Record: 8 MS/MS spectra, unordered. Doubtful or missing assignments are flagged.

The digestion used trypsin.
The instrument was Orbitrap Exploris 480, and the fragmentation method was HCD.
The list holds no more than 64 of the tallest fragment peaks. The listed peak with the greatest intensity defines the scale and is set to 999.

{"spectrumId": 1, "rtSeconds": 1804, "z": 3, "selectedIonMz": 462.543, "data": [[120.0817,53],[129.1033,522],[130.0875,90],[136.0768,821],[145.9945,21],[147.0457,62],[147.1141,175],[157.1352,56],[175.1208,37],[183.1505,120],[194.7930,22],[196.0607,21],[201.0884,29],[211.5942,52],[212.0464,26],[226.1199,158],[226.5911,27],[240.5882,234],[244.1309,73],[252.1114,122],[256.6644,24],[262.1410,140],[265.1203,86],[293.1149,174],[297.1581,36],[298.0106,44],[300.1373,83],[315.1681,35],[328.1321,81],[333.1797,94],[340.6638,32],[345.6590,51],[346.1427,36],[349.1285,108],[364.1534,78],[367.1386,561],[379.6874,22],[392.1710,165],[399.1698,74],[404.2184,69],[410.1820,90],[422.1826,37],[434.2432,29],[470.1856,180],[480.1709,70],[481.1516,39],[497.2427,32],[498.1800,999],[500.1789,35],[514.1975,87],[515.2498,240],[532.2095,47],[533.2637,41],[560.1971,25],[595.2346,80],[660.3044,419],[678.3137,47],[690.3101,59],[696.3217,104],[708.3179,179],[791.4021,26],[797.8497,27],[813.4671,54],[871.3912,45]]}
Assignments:
- y(1) +K, 147.1141
- y(2) +D, 262.1410
- y(3) +A, 333.1797
- y(4) +A, 404.2184
- y(5) +E(-18.01), 515.2498
- y(6) +Y, 678.3137
- y(7) +I, 791.4021
- b(2) +HN, 252.1114
- b(3) +D, 367.1386
- b(4) +M, 498.1800
- b(5) +P, 595.2346
- b(6) +I, 708.3179
- b(7) +Y, 871.3912
- y(1)-H2O, 129.1033
- y(1)-NH3, 130.0875
- y(2)-H2O, 244.1309
- y(3)-H2O, 315.1681
- y(5)-H2O, 497.2427
- y(6)-H2O, 660.3044
- b(3)-H2O, 349.1285
- b(4)-H2O, 480.1709
- b(4)-NH3, 481.1516
- b(4)-H2O²⁺, 240.5882
- b(6)-H2O, 690.3101
- b(6)-H2O²⁺, 345.6590
- a(4), 470.1856
- int YE(-18.01)A-H2O, 328.1321
- int YE(-18.01)A, 346.1427
- imm Y, 136.0768
Plausible peptides:
* HNDMPIYE(-18.01)AADK [0.90]
Formula: C60H88N16O20S
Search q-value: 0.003
Measured neutral mass: 1384.607 Da
Order not fixed by the main ion series: H1-N2

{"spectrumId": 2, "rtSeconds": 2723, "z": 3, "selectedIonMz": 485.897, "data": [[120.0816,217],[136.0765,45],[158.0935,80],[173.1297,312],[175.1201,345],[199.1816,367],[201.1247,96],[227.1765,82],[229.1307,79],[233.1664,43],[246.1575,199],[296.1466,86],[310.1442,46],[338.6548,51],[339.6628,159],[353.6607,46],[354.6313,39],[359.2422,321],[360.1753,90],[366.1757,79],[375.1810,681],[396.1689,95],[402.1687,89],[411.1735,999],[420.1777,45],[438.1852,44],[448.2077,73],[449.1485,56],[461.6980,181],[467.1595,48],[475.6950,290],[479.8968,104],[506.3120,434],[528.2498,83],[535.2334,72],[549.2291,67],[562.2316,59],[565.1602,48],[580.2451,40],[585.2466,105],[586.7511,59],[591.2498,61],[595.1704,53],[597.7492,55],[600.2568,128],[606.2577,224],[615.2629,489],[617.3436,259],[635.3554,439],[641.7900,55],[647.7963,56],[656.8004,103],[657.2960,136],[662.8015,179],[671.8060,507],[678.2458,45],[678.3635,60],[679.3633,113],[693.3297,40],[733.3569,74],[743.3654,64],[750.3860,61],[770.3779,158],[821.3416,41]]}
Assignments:
- y(1) +R, 175.1201
- y(2) +A, 246.1575
- y(3) +L, 359.2422
- y(4) +F, 506.3120
- y(5) +E, 635.3554
- y(6) +D, 750.3860
- y(10)²⁺, 586.7511
- y(11)²⁺ +G, 615.2629
- y(12)²⁺ +L, 671.8060
- y(12)³⁺, 448.2077
- b(2) +IL, 227.1765
- b(8), 821.3416
- y(1)-NH3, 158.0935
- y(2)-NH3, 229.1307
- y(5)-H2O, 617.3436
- y(6)-NH3, 733.3569
- y(11)-H2O²⁺, 606.2577
- y(12)-H2O²⁺, 662.8015
- a(2), 199.1816
- precursor-H2O³⁺, 479.8968
- imm F, 120.0816
Plausible peptides:
* ILGPAESDEFLAR and a calcium ion in place of two protons (+37.947 Da), position not fixed by the fragments [0.90]
Measured neutral mass: 1454.669 Da

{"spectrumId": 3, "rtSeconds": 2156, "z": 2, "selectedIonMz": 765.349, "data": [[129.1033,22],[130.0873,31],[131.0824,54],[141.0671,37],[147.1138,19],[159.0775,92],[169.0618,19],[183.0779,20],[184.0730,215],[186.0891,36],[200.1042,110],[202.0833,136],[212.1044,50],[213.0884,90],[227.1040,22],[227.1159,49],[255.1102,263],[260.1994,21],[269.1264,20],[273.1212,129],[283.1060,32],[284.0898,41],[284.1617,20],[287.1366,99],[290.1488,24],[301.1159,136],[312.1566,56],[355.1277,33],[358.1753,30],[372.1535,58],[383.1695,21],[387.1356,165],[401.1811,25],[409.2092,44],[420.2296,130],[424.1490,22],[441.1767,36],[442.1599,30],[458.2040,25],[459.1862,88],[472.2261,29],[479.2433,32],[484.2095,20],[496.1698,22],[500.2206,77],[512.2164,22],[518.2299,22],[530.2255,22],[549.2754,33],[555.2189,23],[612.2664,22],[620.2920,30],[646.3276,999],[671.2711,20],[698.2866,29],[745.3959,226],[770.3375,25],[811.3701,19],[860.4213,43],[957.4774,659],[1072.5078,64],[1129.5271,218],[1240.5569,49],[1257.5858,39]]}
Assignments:
- y(1) +K, 147.1138
- y(2) +L, 260.1994
- y(3) +C(+57.02), 420.2296
- y(4) +E, 549.2754
- y(5) +P, 646.3276
- y(6) +V, 745.3959
- y(7) +D, 860.4213
- y(8) +P, 957.4774
- y(8)²⁺, 479.2433
- y(9) +D, 1072.5078
- y(10) +G, 1129.5271
- y(11) +Q, 1257.5858
- b(2) +(+43.01)-AS, 202.0833
- b(3) +A, 273.1212
- b(4) +Q, 401.1811
- b(5) +G, 458.2040
- y(1)-H2O, 129.1033
- y(1)-NH3, 130.0873
- y(11)-NH3, 1240.5569
- y(11)-H2O²⁺, 620.2920
- b(2)-H2O, 184.0730
- b(3)-H2O, 255.1102
- b(4)-H2O, 383.1695
- b(5)-NH3, 441.1767
- b(6)-H2O, 555.2189
- int SA-CO, 131.0824
- int SA-H2O, 141.0671
- int SA, 159.0775
- int QG, 186.0891
- int AQ, 200.1042
- int DP, 213.0884
- int PE, 227.1040
- int SAQ-H2O, 269.1264
- int SAQ, 287.1366
- int QGD, 301.1159
- int PDV, 312.1566
- int AQGD, 372.1535
- int PEC(+57.02), 387.1356
- int PDVP, 409.2092
- int PEC(+57.02)L, 500.2206
- int PDVPEC(+57.02), 698.2866
Plausible peptides:
* (+43.01)-ASAQGDPDVPEC(+57.02)LK [0.70]
Measured neutral mass: 1528.683 Da

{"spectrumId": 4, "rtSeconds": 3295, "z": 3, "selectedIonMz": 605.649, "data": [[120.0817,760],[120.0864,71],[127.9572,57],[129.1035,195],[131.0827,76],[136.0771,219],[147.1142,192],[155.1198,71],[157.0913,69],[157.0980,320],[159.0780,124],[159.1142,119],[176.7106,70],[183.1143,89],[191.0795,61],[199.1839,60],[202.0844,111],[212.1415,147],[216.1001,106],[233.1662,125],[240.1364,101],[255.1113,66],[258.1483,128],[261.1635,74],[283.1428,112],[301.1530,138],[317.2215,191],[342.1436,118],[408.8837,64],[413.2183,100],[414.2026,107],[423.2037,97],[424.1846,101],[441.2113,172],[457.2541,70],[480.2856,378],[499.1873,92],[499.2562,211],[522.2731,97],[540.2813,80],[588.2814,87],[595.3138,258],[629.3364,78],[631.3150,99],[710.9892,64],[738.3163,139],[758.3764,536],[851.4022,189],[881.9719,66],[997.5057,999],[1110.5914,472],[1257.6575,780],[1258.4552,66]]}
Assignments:
- y(1) +K, 147.1142
- y(3) +GI, 317.2215
- y(3)²⁺, 159.1142
- y(4) +Y, 480.2856
- y(5) +D, 595.3138
- y(6) +Y, 758.3764
- y(9) +GT(-18.01)V, 997.5057
- y(9)²⁺, 499.2562
- y(10) +L, 1110.5914
- y(11) +F, 1257.6575
- y(11)²⁺, 629.3364
- b(2) +VG, 157.0980
- b(3) +T, 258.1483
- b(3)-H2O, 240.1364
- b(5)-H2O, 441.2113
- b(6)-H2O, 540.2813
- a(2), 129.1035
- int GT-CO, 131.0827
- int T(-18.01)V-CO, 155.1198
- int GT, 159.0780
- int T(-18.01)V, 183.1143
- int NS, 202.0844
- int TN, 216.1001
- int FL-CO, 233.1662
- int FL, 261.1635
- int NSV-H2O, 283.1428
- int NSV, 301.1530
- int YDYG, 499.1873
- imm F, 120.0817
- imm Y, 136.0771
Plausible peptides:
* VGTNSVFLGT(-18.01)VYDYGIK [0.85]
Formula: C85H127N19O25
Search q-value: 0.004
Measured neutral mass: 1813.925 Da
Order not fixed by the main ion series: V1-G2, N4-V6, G9-V11, G15-I16

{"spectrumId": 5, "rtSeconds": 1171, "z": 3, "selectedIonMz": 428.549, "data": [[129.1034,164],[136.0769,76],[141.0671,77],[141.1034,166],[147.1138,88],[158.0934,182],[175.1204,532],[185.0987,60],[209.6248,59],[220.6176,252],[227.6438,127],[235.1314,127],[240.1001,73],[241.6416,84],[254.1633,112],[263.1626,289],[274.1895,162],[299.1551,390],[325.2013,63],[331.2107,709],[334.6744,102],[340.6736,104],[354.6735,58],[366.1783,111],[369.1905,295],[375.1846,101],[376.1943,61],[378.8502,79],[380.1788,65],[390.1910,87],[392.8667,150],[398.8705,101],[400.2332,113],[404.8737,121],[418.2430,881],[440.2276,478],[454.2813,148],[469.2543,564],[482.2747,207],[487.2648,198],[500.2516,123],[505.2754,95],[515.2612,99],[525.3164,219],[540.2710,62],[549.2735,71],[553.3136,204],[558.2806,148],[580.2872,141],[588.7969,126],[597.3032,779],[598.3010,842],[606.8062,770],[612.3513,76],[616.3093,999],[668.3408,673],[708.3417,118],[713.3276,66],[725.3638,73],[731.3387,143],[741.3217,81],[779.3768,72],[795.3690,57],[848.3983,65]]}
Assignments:
- y(1) +R, 175.1204
- y(2) +V, 274.1895
- y(3) +G, 331.2107
- y(4) +S, 418.2430
- y(4)²⁺, 209.6248
- y(5) +S, 505.2754
- y(6) +E(-18.01), 616.3093
- y(7) +D, 731.3387
- y(10)²⁺ +RDL, 558.2806
- y(11)²⁺ +P, 606.8062
- y(11)³⁺, 404.8737
- b(3) +APR, 325.2013
- b(4) +D, 440.2276
- b(4)²⁺, 220.6176
- b(5) +L, 553.3136
- b(6) +D, 668.3408
- b(6)²⁺, 334.6744
- b(7) +E(-18.01), 779.3768
- b(7)²⁺, 390.1910
- y(1)-NH3, 158.0934
- y(4)-H2O, 400.2332
- y(5)-H2O, 487.2648
- y(6)-H2O, 598.3010
- y(7)-H2O, 713.3276
- y(10)-H2O²⁺, 549.2735
- b(8)-H2O, 848.3983
- a(2), 141.1034
- a(5), 525.3164
- int PR, 254.1633
- int PRD, 369.1905
- int PRDL, 482.2747
- int RDLD, 500.2516
- int PRDLD, 597.3032
Plausible peptides:
* APRDLDE(-18.01)SSGVR [0.80]
* APRDLDES(-18.01)SGVR [0.05]
Measured neutral mass: 1282.625 Da

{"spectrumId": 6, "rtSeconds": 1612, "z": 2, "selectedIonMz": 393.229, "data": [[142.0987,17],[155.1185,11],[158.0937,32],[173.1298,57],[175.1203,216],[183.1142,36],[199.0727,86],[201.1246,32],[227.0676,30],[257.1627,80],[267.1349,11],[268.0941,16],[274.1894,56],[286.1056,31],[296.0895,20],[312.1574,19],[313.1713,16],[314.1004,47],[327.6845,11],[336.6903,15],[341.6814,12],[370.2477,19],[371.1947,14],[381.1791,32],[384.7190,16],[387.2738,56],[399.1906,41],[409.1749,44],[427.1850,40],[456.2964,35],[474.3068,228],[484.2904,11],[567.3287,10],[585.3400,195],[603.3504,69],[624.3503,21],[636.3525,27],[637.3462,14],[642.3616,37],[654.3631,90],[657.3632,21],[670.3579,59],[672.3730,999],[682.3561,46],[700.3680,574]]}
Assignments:
- y(1) +R, 175.1203
- y(2) +V, 274.1894
- y(3) +L, 387.2738
- y(4) +S, 474.3068
- y(5) +E(-18.01), 585.3400
- y(6) +S, 672.3730
- y(6)²⁺, 336.6903
- b(2) +IS, 201.1246
- b(3) +E(-18.01), 312.1574
- b(4) +S, 399.1906
- y(1)-NH3, 158.0937
- y(2)-NH3, 257.1627
- y(3)-NH3, 370.2477
- y(4)-H2O, 456.2964
- y(5)-H2O, 567.3287
- y(6)-H2O, 654.3631
- y(6)-H2O²⁺, 327.6845
- b(2)-H2O, 183.1142
- b(4)-H2O, 381.1791
- a(2), 173.1298
- a(4), 371.1947
- precursor-NH3²⁺, 384.7190
- int SE(-18.01), 199.0727
- int SE(-18.01)S-H2O, 268.0941
- int SE(-18.01)S, 286.1056
Plausible peptides:
* ISE(-18.01)SLVR [0.80]
* IS(-18.01)ESLVR [0.05]
Measured neutral mass: 784.443 Da

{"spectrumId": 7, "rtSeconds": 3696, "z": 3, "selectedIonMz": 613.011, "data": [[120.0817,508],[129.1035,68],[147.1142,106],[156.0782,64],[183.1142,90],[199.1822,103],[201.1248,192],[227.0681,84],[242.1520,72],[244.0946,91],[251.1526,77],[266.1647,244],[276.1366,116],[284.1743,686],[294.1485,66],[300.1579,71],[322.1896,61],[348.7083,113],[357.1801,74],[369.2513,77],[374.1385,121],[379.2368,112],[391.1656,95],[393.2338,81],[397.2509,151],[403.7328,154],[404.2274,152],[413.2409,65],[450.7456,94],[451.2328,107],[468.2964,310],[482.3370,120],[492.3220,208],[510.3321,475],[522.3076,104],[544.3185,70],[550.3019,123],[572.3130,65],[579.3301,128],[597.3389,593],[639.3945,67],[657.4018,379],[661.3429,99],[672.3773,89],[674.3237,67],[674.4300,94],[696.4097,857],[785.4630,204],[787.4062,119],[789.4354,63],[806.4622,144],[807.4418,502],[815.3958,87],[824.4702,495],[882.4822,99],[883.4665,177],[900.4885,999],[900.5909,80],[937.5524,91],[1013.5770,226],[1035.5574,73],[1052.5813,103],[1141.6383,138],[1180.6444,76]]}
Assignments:
- y(1) +K, 147.1142
- y(2) +H, 284.1743
- y(4) +AL, 468.2964
- y(5) +E, 597.3389
- y(6) +V, 696.4097
- y(6)²⁺, 348.7083
- y(7) +Q, 824.4702
- y(8) +L, 937.5524
- y(9) +D, 1052.5813
- y(10) +Q, 1180.6444
- b(4), 397.2509
- b(5) +L, 510.3321
- b(6) +F, 657.4018
- b(7) +Q, 785.4630
- b(8) +D, 900.4885
- b(9) +L, 1013.5770
- b(10) +Q, 1141.6383
- y(1)-H2O, 129.1035
- y(2)-H2O, 266.1647
- y(5)-H2O, 579.3301
- y(7)-H2O, 806.4622
- y(7)-NH3, 807.4418
- y(7)-H2O²⁺, 403.7328
- y(7)-NH3²⁺, 404.2274
- y(9)-NH3, 1035.5574
- b(4)-H2O, 379.2368
- b(5)-H2O, 492.3220
- b(6)-H2O, 639.3945
- b(8)-H2O, 882.4822
- b(8)-NH3, 883.4665
- a(2), 199.1822
- a(4), 369.2513
- a(5), 482.3370
- int SL-H2O, 183.1142
- int SL, 201.1248
- int LQ, 242.1520
- int QD, 244.0946
- int LH, 251.1526
- int FQ, 276.1366
- int VEA, 300.1579
- int ALH, 322.1896
- int QDL, 357.1801
- int FQD, 391.1656
- int VEAL, 413.2409
- int EALH, 451.2328
- imm F, 120.0817
Plausible peptides:
* LLT(-18.01)SLFQDLQVEALHK [0.55]
* LLTS(-18.01)LFQDLQVEALHK [0.30]
Measured neutral mass: 1836.011 Da

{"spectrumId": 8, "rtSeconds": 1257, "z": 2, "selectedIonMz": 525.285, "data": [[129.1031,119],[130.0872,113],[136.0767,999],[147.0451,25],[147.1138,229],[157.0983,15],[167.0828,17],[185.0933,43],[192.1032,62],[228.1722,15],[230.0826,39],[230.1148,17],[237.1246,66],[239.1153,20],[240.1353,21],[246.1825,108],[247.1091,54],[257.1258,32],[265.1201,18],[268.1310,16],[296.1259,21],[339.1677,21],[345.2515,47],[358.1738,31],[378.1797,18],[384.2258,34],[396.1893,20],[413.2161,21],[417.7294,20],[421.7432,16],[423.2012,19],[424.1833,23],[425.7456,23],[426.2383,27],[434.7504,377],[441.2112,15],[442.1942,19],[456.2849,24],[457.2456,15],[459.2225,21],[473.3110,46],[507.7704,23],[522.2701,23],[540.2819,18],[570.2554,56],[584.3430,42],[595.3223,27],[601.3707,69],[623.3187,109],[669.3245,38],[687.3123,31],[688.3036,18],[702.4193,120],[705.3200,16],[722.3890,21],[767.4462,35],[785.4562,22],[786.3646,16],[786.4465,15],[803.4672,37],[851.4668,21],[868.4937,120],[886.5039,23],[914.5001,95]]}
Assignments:
- y(1) +K, 147.1138
- y(2) +V, 246.1825
- y(3) +V, 345.2515
- y(4) +Q, 473.3110
- y(5) +Q, 601.3707
- y(6) +T, 702.4193
- y(7) +T(-18.01), 785.4562
- y(8) +T, 886.5039
- b(2) +YT, 265.1201
- b(6), 705.3200
- y(1)-H2O, 129.1031
- y(1)-NH3, 130.0872
- y(2)-H2O, 228.1722
- y(4)-NH3, 456.2849
- y(5)-NH3, 584.3430
- y(7)-H2O, 767.4462
- y(7)-H2O²⁺, 384.2258
- y(8)-H2O, 868.4937
- y(8)-H2O²⁺, 434.7504
- b(2)-H2O, 247.1091
- b(6)-H2O, 687.3123
- b(6)-NH3, 688.3036
- a(2), 237.1246
- int TT(-18.01)-CO, 157.0983
- int TT(-18.01)-H2O, 167.0828
- int TT(-18.01), 185.0933
- int TQ, 230.1148
- int QQ, 257.1258
- int TQQ, 358.1738
- int T(-18.01)TQQ, 441.2112
- int TQQV, 457.2456
- imm Y, 136.0767
Plausible peptides:
* YTT(-18.01)TQQVVK [0.50]
* YT(-18.01)TTQQVVK [0.40]
Measured neutral mass: 1048.555 Da